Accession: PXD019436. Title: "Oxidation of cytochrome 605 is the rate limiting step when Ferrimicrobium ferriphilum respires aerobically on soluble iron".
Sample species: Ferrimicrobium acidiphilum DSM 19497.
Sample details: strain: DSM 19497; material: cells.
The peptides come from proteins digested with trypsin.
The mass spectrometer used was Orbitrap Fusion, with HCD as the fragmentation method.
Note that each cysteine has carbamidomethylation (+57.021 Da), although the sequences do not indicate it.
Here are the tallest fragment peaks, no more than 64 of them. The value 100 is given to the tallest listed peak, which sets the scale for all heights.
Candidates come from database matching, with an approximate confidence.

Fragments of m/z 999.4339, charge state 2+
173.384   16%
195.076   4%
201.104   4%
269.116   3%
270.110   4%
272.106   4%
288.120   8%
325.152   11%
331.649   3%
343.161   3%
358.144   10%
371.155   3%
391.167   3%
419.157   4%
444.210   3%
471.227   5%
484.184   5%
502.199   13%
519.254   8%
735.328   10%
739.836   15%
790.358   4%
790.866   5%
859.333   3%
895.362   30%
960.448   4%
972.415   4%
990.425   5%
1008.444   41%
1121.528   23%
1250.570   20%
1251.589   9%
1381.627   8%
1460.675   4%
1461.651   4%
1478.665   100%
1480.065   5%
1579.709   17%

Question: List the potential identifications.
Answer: ETGMTPMEILCSESQER
How sure: firm

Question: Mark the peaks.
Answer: 1478.67 is y12 | 1008.44 is y8 | 895.36 is y7 | 1121.53 is y9 | 1250.57 is y10 | 1579.71 is y13 | 739.84 is y12++ | 502.20 is b5-H2O | 735.33 is y6 | 358.14 is int(PME) | 288.12 is b3 | 519.25 is y4 | 990.43 is b9 | 471.23 is int(PMEI) | 790.87 is y13++ isotope | 972.42 is b9-H2O | 790.36 is y13++ | 1461.65 is y12-NH3 | 419.16 is b4 | 270.11 is b3-H2O | 391.17 is a4 | 859.33 is b8-H2O

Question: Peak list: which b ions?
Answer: b3, b4 and b9.

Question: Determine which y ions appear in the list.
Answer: y4, y6, y7, y8, y9, y10, y12 and y13.